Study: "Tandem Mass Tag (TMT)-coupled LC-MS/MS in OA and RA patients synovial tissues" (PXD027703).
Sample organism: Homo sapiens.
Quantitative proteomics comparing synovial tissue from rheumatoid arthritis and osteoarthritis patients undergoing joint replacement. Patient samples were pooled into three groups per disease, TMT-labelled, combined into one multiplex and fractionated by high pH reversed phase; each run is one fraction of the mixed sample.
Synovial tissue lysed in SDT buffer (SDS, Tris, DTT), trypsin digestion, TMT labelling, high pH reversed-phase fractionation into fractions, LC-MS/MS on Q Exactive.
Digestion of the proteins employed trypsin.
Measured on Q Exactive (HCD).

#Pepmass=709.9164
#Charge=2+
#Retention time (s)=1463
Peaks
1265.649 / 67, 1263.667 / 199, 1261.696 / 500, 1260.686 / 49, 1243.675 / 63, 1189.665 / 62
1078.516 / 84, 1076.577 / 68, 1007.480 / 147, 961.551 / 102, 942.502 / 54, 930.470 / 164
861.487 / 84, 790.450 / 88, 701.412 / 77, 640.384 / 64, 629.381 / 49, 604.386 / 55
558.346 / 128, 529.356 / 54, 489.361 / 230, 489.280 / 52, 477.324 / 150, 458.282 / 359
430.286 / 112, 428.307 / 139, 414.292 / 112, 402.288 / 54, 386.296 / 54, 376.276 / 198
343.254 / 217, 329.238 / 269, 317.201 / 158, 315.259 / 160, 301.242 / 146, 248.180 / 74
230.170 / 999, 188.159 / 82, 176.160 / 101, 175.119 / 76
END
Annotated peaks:
* 230.170 = cleaved tag
* 489.361 = y2
* 376.276 = y1
* 930.470 = b7
* 317.201 = b1
* 558.346 = b3
* 430.286 = b2
* 790.450 = y5
* 861.487 = y6
* 604.386 = y3
* 402.288 = a2
* 629.381 = b4
What it could be: {"(tmt)-SIQAGEDLK(tmt)": 0.99}
Monoisotopic mass: 1417.8182 Da; Error: +0.0 ppm; Explained intensity: 39%; Bonds covered: 7 of 8; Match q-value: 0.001; Specificity: one end was not made by the enzyme